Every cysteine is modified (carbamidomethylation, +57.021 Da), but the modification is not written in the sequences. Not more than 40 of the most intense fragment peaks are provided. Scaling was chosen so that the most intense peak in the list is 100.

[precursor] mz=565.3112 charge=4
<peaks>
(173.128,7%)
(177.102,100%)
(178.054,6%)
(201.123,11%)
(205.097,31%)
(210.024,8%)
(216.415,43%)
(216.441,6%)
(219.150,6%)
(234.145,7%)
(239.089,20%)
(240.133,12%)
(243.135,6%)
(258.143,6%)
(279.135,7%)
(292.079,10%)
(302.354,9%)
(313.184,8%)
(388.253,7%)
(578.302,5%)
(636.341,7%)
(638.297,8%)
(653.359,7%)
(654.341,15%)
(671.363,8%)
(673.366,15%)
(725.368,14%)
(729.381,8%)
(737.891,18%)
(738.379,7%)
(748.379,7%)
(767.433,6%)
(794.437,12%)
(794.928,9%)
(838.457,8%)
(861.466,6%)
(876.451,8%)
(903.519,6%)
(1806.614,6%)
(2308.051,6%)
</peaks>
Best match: QKVDSLLENLEKIEKEQSK (fairly high)
Cleavages seen: 6 of 18; Neutral mass: 2257.216 Da
Labelled peaks: 234.145 = y2; 240.133 = b2-NH3; 653.359 = b6-H2O; 654.341 = b6-NH3; 671.363 = b6; 673.366 = y11^2; 729.381 = y12-NH3^2; 737.891 = y12^2; 748.379 = y6; 767.433 = b7-NH3; 794.437 = y13^2; 861.466 = y7

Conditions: Sampled organism(s): Homo sapiens. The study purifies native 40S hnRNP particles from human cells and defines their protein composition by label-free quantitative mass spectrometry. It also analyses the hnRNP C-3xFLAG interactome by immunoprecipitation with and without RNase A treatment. Proteins were digested with trypsin.